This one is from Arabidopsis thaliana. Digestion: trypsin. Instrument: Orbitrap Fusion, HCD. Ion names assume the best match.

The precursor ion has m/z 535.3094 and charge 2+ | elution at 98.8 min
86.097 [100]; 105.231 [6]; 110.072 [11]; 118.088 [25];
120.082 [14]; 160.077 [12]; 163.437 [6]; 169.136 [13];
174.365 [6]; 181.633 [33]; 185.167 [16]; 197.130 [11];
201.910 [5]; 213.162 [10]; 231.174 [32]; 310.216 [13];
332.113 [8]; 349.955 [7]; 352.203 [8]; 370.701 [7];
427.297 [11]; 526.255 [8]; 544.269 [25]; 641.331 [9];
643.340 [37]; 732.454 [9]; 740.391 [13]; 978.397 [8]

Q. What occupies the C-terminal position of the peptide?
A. Valine, V.

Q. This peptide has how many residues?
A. Its length is 10 residues.

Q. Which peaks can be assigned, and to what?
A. 118.088 -> y(1) +V, 231.174 -> y(2) +L, 427.297 -> y(4) +PV, 213.162 -> b(2) +VL, 544.269 -> b(5) +ESD, 643.340 -> b(6) +V, 740.391 -> b(7) +P, 526.255 -> b(5)-H2O, 185.167 -> a(2), 169.136 -> int(VP-CO), 197.130 -> int(VP), 310.216 -> int(PVL), 332.113 -> int(ESD), 86.097 -> imm(L/I)

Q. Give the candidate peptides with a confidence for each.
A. VLESDVPVLV
Estimated probability: 0.99

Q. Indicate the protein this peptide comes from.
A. Thioredoxin M4, chloroplastic (At3g15360, Q9SEU6), residues 100 to 109; the same sequence is also encoded elsewhere (other genes: 1).

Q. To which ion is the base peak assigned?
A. Peak m/z 86.097 -> imm(L/I): the immonium ion of leucine or isoleucine.

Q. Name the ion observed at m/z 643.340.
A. mz=643.340; ion=b(6); description=the first 6 residues (VLESDV), charge 1+

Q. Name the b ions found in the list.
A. b2, b5, b6 and b7.